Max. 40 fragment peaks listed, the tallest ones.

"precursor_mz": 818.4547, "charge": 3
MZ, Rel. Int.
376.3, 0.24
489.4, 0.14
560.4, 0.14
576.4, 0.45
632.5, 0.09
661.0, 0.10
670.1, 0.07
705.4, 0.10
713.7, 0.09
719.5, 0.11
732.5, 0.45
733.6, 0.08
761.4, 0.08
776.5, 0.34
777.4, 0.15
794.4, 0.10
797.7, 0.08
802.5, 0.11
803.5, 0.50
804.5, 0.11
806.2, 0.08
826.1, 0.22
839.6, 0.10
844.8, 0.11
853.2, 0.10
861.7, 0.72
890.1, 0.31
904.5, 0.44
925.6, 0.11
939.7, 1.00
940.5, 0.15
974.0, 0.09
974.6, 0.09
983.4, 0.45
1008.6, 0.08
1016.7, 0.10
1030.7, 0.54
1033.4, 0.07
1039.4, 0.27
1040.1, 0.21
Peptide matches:
1. [+229.1629]-HGDSSVPVWSGVNVAGVSLK[+229.1629], probability 0.99
PTMs: a TMT 6/10/11-plex tag on the N-terminus and a TMT 6/10/11-plex tag on K20
Chemical formula: C104[13C]8H179N27[15N]2O32
Calculated monoisotopic mass: 2452.3480 Da
Explained intensity: 74%
Neutral mass: 2452.342 Da
Order not fixed by the main ion series: H1-V8, W9-G11
Ions assigned:
b17(2+): 939.7
b15(2+): 861.7
b19-18(2+): 1030.7
y6: 803.5
y3: 576.4
b18(2+): 983.4
y5: 732.5
b13(2+): 776.5
b16(2+): 890.1
b19(2+): 1039.4
y1: 376.3
b14(2+): 826.1
y2: 489.4
y6 M+1: 804.5
b12(2+): 719.5
b11-18(2+): 661.0
b6-18: 794.4
y8: 1016.7
b10-18(2+): 632.5
y5 M+1: 733.6
b8: 1008.6
b11(2+): 670.1

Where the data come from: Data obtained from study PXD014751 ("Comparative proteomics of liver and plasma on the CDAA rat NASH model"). Species: Rattus norvegicus. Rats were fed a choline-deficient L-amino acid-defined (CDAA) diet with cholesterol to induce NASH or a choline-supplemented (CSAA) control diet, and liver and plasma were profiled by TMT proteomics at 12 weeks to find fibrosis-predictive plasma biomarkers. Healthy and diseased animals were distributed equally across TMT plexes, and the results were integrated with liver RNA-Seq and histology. Sample conditions: strain: Han Wistar (RjHan:WI); time: 12 weeks on diet; diet: CDAA and CSAA animals mixed in one TMT plex. The proteins were cleaved with trypsin. Acquisition details: instrument Orbitrap Fusion Lumos, fragmentation CID. Expect fragment mass errors of up to 0.5 m/z.